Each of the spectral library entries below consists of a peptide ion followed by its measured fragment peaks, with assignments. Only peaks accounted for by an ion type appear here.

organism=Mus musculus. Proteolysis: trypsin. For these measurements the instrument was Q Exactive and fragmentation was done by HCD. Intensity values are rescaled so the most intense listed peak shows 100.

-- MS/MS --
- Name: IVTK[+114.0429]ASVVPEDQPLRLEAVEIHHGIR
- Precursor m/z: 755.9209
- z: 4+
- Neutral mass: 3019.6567
Peak m/z, Rel. Int., Annotation
213.160, 13, b(2)
240.134, 9, int. ASV-18
241.645, 2, y(4)^2
258.145, 10, int. ASV
310.175, 7, y(5)^2
314.182, 6, int. K[+114.0429]A
342.130, 2, int. PED
344.193, 11, int. TK[+114.0429]
345.225, 4, y(3)
357.214, 1, int. ASVV
366.717, 6, y(6)^2
401.216, 2, int. K[+114.0429]AS
415.230, 9, int. TK[+114.0429]A
431.238, 1, y(7)^2
482.284, 13, y(4)
556.345, 4, b(4)
583.328, 2, b(15)^3
590.001, 6, y(15)^3
619.343, 9, y(5)
627.380, 5, b(5)
677.620, 2, y(23)^4
677.868, 5, y(23)^4 M+1
678.121, 5, y(23)^4 M+2
702.883, 20, y(24)^4
703.134, 25, y(24)^4 M+1
703.384, 23, y(24)^4 M+2
703.716, 58, y(18)^3
732.422, 4, y(6)
736.738, 18, y(19)^3
751.408, 5, p-18^4
751.666, 4, p-17^4
769.759, 2, y(20)^3
795.471, 2, b(7)-18
798.772, 6, y(21)^3
813.480, 5, b(7)
820.475, 8, y(14)^2
822.445, 6, y(22)^3
822.782, 10, y(22)^3 M+1
861.465, 6, y(7)
884.504, 9, y(15)^2
885.003, 13, y(15)^2 M+1
894.542, 1, b(8)-18
903.161, 1, y(23)^3
912.545, 4, b(8)
936.840, 6, y(24)^3
942.017, 6, y(16)^2
1006.535, 6, y(17)^2
1031.569, 2, y(9)
1046.066, 4, y(18)-18^2
1055.066, 100, y(18)^2
1104.596, 14, y(19)^2
1154.127, 4, y(20)^2
1197.649, 8, y(21)^2
1233.160, 8, y(22)^2
Confidence: firm

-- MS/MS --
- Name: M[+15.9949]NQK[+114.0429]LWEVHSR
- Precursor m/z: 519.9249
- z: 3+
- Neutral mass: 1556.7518
Peak m/z, Rel. Int., Annotation
110.071, 50, imm(H)
159.091, 67, imm(W)
175.119, 36, y(1)
198.087, 6, b(2)-64
200.108, 27, y(3)^2
249.642, 21, y(4)^2
262.086, 22, b(2)
262.152, 31, y(2)
300.168, 7, int. LW
305.158, 9, y(5)-18^2
316.130, 5, int. WE
390.142, 10, b(3)
398.690, 24, y(6)-17^2
399.209, 76, y(3)
407.203, 27, y(6)^2
463.745, 19, y(7)^2
481.247, 6, y(4)-17
498.277, 80, y(4)
498.588, 11, p-64^3
609.306, 8, y(5)-18
610.292, 8, y(5)-17
627.319, 100, y(5)
639.838, 8, y(9)-18^2
648.841, 7, y(9)^2
813.401, 58, y(6)
926.483, 24, y(7)
Confidence: firm

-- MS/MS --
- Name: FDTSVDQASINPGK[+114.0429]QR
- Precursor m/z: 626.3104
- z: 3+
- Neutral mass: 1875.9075
Peak m/z, Rel. Int., Annotation
189.086, 6, int. TS
235.108, 26, a(2)
244.092, 5, int. DQ
263.102, 34, b(2)
303.177, 7, y(2)
315.129, 4, int. DQA
350.198, 36, y(5)^2
545.317, 4, y(3)
602.334, 14, y(4)
699.388, 100, y(5)
796.407, 7, y(6)-17
813.432, 52, y(6)
926.513, 15, y(7)
1013.547, 21, y(8)
1084.582, 13, y(9)
1327.669, 4, y(11)
Confidence: firm